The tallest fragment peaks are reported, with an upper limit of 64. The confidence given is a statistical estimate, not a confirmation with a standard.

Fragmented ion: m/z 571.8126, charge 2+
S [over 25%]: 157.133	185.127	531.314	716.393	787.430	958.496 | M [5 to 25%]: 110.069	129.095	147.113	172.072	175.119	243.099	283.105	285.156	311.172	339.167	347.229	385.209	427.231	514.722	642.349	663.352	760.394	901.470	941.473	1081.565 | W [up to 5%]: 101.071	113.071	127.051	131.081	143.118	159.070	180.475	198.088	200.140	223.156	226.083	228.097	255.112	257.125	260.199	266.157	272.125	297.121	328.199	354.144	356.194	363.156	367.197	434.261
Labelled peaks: 147.113 -> y1; 260.199 -> y2; 347.229 -> y3; 434.261 -> y4; 531.314 -> y5; 716.393 -> y7; 787.430 -> y8; 901.470 -> y9; 958.496 -> y10; 185.127 -> b2; 356.194 -> b4; 427.231 -> b5; 642.349 -> y6-NH3; 385.209 -> y8-H2O++; 941.473 -> y10-NH3; 339.167 -> b4-NH3; 157.133 -> a2; 328.199 -> a4; 172.072 -> internal GN; 257.125 -> internal AGQ; 272.125 -> internal PSS; 285.156 -> internal LGN; 101.071 -> immonium Q
Peptide call: ALGNAGQPSSIK
Confidence: 99%
Lower-ranked matches: none
Intensity explained: 81%
Backbone bonds with an ion: 9 of 11
Residues the ladder does not order: A1-L2, G6-Q7

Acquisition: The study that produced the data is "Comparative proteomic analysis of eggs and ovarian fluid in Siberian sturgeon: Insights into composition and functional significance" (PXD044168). Material from Acipenser baerii was analysed. Protease: trypsin. Mass spectrometer: Orbitrap Exploris 480.